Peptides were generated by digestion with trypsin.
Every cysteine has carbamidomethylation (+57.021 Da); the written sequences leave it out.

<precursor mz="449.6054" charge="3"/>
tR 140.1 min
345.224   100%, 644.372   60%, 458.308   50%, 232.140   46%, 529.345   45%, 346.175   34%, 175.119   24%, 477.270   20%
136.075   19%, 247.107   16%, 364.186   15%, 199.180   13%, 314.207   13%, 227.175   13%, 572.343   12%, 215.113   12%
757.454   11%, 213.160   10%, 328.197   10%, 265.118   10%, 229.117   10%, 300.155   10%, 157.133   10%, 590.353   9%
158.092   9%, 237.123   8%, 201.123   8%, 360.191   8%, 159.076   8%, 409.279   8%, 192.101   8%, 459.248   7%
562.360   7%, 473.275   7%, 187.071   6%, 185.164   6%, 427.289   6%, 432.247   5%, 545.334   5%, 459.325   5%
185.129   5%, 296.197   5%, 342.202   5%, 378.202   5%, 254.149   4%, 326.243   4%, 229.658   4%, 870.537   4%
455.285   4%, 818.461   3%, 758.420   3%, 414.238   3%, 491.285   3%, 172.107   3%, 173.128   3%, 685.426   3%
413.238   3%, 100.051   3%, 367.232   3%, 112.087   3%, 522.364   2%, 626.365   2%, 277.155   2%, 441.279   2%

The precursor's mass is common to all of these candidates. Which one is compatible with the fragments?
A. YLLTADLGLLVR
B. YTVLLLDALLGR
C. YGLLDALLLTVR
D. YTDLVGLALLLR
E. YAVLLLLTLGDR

Answer: B

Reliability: 0.99
Ions assigned: 175.119 [y1], 232.140 [y2], 345.224 [y3], 458.308 [y4], 229.658 [y4++], 529.345 [y5], 644.372 [y6], 757.454 [y7], 870.537 [y8], 265.118 [b2], 364.186 [b3], 477.270 [b4], 590.353 [b5], 818.461 [b7], 158.092 [y1-NH3], 215.113 [y2-NH3], 328.197 [y3-NH3], 441.279 [y4-NH3], 626.365 [y6-H2O], 247.107 [b2-H2O], 346.175 [b3-H2O], 572.343 [b5-H2O], 685.426 [b6-H2O], 237.123 [a2], 562.360 [a5], 157.133 [AL-CO internal], 159.076 [DA-CO internal], 173.128 [TV-CO internal], 185.129 [AL internal], 185.164 [VL-CO internal], 187.071 [DA internal], 199.180 [LL-CO internal], 201.123 [TV internal], 213.160 [VL internal], 227.175 [LL internal], 229.117 [LD internal], 296.197 [TVL-H2O internal], 300.155 [LDA internal], 314.207 [TVL internal], 326.243 [VLL internal], 342.202 [LLD internal], 413.238 [LLDA internal], 427.289 [TVLL internal], 455.285 [LLLD internal], 112.087 [immonium R-NH3], 136.075 [immonium Y]